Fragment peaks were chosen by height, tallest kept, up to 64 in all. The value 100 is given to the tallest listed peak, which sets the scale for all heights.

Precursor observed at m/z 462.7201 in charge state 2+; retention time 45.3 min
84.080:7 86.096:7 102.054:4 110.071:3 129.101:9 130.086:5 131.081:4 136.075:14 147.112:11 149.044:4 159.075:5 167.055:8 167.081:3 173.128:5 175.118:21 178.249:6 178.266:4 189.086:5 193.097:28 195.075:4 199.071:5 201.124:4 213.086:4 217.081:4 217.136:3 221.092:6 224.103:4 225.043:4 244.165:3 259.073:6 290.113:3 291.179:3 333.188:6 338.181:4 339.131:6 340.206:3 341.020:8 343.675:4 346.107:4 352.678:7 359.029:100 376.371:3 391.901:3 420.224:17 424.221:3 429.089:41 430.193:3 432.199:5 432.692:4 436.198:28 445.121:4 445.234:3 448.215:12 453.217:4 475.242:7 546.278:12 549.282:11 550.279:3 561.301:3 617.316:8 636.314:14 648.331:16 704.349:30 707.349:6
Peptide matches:
- GYSAAHYR, probability 99%
Monoisotopic mass: 923.4250 Da
Precursor mass error: +0.7 ppm
Share of listed intensity explained: 25%
Backbone bonds with an ion: 6 of 7
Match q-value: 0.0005
Order not fixed by the main ion series: G1-Y2
Peak labels:
84.080 7 ?
86.096 7 ?
102.054 4 ?
110.071 3 H immonium
129.101 9 ?
130.086 5 ?
131.081 4 ?
136.075 14 Y immonium
147.112 11 ?
149.044 4 ?
159.075 5 ?
167.055 8 ?
167.081 3 ?
173.128 5 ?
175.118 21 y1
178.249 6 ?
178.266 4 ?
189.086 5 ?
193.097 28 a2
195.075 4 ?
199.071 5 ?
201.124 4 ?
213.086 4 ?
217.081 4 ?
217.136 3 ?
221.092 6 b2
224.103 4 ?
225.043 4 ?
244.165 3 ?
259.073 6 ?
290.113 3 b3-H2O
291.179 3 ?
333.188 6 ?
338.181 4 y2
339.131 6 ?
340.206 3 ?
341.020 8 ?
343.675 4 y6-H2O++
346.107 4 ?
352.678 7 y6++
359.029 100 ?
376.371 3 ?
391.901 3 ?
420.224 17 ?
424.221 3 ?
429.089 41 ?
430.193 3 ?
432.199 5 ?
432.692 4 ?
436.198 28 ?
445.121 4 ?
445.234 3 ?
448.215 12 ?
453.217 4 ?
475.242 7 y3
546.278 12 y4
549.282 11 ?
550.279 3 ?
561.301 3 ?
617.316 8 y5
636.314 14 ?
648.331 16 ?
704.349 30 y6
707.349 6 ?

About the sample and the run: Sample conditions: organism: Saccharomyces cerevisiae. Proteolytic enzyme: trypsin. The method of fragmentation was HCD.